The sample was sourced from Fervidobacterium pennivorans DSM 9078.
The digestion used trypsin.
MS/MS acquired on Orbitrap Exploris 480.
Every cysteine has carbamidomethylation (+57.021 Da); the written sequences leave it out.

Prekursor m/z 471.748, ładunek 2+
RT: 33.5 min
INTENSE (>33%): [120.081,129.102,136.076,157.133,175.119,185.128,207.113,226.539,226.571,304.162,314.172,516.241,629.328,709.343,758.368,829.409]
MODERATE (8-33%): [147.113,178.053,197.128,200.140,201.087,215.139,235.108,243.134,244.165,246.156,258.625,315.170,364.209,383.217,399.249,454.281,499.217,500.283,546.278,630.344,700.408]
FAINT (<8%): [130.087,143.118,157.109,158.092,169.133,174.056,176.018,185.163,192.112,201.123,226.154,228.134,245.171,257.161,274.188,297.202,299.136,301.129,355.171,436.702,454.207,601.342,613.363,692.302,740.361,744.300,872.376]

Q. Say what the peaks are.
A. y1-H2O+ (157.109); a2+ (157.133); y1-NH3+ (158.092); y1+ (175.119); b2+ (185.128); int(AE) (201.087); int(EI-CO) (215.139); int(EI) (243.134); y4++ (258.625); y2+ (304.162); b3+ (314.172); y5++ (315.170); y4-NH3+ (499.217); y4+ (516.241); y5+ (629.328); y6-H2O+ (740.361); y6+ (758.368); y7+ (829.409)

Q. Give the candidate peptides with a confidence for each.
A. LAEIPDER - near certain

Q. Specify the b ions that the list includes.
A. b2 and b3.

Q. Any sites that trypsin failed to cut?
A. No missed sites.

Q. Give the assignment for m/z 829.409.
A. The peak at m/z 829.409 comes from y7+, that is, the last 7 residues (AEIPDER), charge 1+.

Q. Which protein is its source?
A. Diaminopimelate decarboxylase (lysA, H9UAL9), residues 91 to 98.